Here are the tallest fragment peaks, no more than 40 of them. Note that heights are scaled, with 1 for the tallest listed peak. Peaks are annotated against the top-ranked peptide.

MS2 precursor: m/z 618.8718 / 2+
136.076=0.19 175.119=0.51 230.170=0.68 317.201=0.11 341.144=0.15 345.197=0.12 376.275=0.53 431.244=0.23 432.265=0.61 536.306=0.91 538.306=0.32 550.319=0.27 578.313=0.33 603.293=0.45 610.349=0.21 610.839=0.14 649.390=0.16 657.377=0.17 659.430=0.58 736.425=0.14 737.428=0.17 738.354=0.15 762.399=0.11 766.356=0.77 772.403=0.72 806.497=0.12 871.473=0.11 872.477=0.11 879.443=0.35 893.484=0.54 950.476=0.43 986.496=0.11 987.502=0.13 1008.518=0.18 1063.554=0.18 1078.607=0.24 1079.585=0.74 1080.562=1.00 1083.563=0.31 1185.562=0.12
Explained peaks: intact tag (230.170), b1 (317.201), y1 (376.275), b2 (431.244), a3 (550.319), b3 (578.313), y4 (659.430), b5 (762.399), y5 (806.497)
Candidate peptides:
1. (tmt)-SNFPSVK(tmt) 0.99
PTMs: a TMT 6/10/11-plex tag on the N-terminus and a TMT 6/10/11-plex tag on K7
Theoretical neutral mass: 1235.7280 Da
Precursor mass error: +0.9 ppm
Explained intensity: 22%
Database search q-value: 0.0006
Neutral mass: 1235.729 Da
Probably mixed in: (tmt)-TTPQDVDESIC(cam)K(tmt), charge 3, m/z 617.66; its peaks: b2 (432.265), y2 (536.306), y3 (649.390), b4 (657.377), y4 (736.425), b5 (772.403), b6 (871.473), b7 (986.496)

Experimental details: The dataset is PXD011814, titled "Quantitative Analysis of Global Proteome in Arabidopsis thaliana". Derived from Arabidopsis thaliana. Sample details: material: seedling. The sample was digested using trypsin. Instrument and fragmentation method: Q Exactive, HCD.